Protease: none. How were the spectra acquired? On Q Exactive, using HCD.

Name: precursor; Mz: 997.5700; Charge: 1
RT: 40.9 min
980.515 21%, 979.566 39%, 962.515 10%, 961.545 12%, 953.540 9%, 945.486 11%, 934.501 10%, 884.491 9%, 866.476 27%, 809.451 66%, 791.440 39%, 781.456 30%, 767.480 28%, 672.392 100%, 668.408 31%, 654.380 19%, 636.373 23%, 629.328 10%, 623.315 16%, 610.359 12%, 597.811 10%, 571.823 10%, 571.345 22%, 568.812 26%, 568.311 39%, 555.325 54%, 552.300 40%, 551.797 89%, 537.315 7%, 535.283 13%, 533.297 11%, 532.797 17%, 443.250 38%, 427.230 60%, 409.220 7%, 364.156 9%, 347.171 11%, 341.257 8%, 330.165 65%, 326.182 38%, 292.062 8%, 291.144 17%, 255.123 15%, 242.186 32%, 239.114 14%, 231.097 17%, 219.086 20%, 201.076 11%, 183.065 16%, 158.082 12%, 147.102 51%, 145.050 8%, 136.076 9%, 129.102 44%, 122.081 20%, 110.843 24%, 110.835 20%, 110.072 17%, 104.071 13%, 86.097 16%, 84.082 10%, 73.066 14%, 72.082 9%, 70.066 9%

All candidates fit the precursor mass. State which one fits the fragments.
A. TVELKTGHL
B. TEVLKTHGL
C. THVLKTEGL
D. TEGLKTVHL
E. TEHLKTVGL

Candidate B.

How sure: near certain, 99%
Matched peaks:
ion	m/z
y3	326.182
y4	427.230
y5	555.325
y6	668.408
y7	767.480
b2	231.097
b3	330.165
b4	443.250
b5	571.345
b6	672.392
b7	809.451
b8	866.476
y4-H2O	409.220
y5-H2O	537.315
b6-H2O	654.380
b7-H2O	791.440
a7	781.456
internal TH	239.114
internal LK	242.186
internal VLK	341.257
imm V	72.082
imm K-NH3	84.082
imm L/I	86.097
imm H	110.072